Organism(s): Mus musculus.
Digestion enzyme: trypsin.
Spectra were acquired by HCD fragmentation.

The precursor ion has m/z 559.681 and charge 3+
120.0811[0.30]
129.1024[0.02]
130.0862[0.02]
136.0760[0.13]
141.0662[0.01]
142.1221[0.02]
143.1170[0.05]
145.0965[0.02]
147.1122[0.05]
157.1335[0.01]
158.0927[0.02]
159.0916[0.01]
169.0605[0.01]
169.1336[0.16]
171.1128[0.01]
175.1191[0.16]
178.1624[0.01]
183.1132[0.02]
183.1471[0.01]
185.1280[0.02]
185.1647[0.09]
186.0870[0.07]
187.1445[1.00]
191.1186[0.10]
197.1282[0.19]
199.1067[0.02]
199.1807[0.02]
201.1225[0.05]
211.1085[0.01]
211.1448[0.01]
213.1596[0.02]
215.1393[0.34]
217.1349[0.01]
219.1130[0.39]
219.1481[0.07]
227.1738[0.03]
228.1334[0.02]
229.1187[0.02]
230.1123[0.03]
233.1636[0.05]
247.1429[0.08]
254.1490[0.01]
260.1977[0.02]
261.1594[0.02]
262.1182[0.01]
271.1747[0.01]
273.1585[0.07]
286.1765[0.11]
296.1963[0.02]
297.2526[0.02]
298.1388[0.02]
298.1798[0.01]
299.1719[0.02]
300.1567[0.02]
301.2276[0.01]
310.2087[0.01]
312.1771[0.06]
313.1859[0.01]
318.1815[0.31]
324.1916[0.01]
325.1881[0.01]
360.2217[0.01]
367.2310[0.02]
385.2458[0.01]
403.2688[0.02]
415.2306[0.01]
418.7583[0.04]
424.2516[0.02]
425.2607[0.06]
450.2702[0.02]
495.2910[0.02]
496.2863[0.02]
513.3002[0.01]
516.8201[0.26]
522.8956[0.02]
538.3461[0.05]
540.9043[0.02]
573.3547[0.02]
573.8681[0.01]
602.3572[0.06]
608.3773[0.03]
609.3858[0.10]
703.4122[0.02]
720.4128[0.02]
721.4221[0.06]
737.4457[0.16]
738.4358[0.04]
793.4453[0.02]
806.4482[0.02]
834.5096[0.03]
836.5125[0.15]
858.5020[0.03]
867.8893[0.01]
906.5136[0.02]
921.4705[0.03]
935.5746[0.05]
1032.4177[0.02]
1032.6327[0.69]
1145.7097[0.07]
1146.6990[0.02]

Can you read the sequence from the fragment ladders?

The precursor, m/z 559.681 with charge state 3+, has neutral mass 1676.021 Da.

y series, read from the C-terminus, starting from water plus a proton (19.018):
y1 175.1191: +156.1013 = R
y2 312.1771: +137.0580 = H
y3 425.2607: +113.0836 = L/I
y4 538.3461: +113.0854 = L/I
y5 609.3858: +71.0397 = A
y6 737.4457: +128.0599 = Q
y7 836.5125: +99.0668 = V
y8 935.5746: +99.0621 = V
y9 1032.6327: +97.0581 = P
y10 1145.7097: +113.0770 = L/I
Step from the final y ion to the whole peptide (MH+): 531.32 = an unassigned stretch

b-ion ladder, read starting at the N-terminus, from a single proton (1.007):
b2 215.1393: +214.1320 = a gap, perhaps L/I + T
b3 286.1765: +71.0372 = A

b 286.1765 plus y 1145.7097 differs from the neutral mass plus two protons by 246.15 = a gap, perhaps F + V

That gives {214.1320}A{246.15}LPVVQALLHR; these steps do not settle the rest. Mass does not tell L from I, so L stands for either.

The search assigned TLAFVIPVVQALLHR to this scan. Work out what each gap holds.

- TL: calculated 214.132, observed 214.1320
- FV: calculated 246.137, observed 246.15
The peptide's calculated mass is 1676.014 Da.

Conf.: 99%
Peaks accounted for: 175.1191: y1 +R | 312.1771: y2 +H | 425.2607: y3 +L | 538.3461: y4 +L | 609.3858: y5 +A | 737.4457: y6 +Q | 836.5125: y7 +V | 418.7583: y7^2 | 935.5746: y8 +V | 1032.6327: y9 +P | 516.8201: y9^2 | 1145.7097: y10 +I | 573.3547: y10^2 | 215.1393: b2 +TL | 286.1765: b3 +A | 158.0927: y1-NH3 | 261.1594: y4-NH3^2 | 720.4128: y6-NH3 | 197.1282: b2-H2O | 415.2306: b4-H2O | 187.1445: a2 | 157.1335: internal LA-CO | 185.1280: internal LA | 185.1647: internal VI-CO | 191.1186: internal AF-CO | 199.1807: internal LL-CO | 211.1448: internal IP | 213.1596: internal VI | 219.1130: internal AF | 219.1481: internal FV-CO | 227.1738: internal LL | 228.1334: internal VQ | 247.1429: internal FV | 296.1963: internal PVV | 313.1859: internal QAL | 318.1815: internal AFV | 495.2910: internal PVVQA | 608.3773: internal PVVQAL | 120.0811: imm. F
Probable second peptide in the scan: ANIIFNTALGTIFGVK [z=3] - 147.1122: y1 | 186.0870: b2 | 299.1719: b3 | 450.2702: y4 | 721.4221: y7 | 834.5096: y8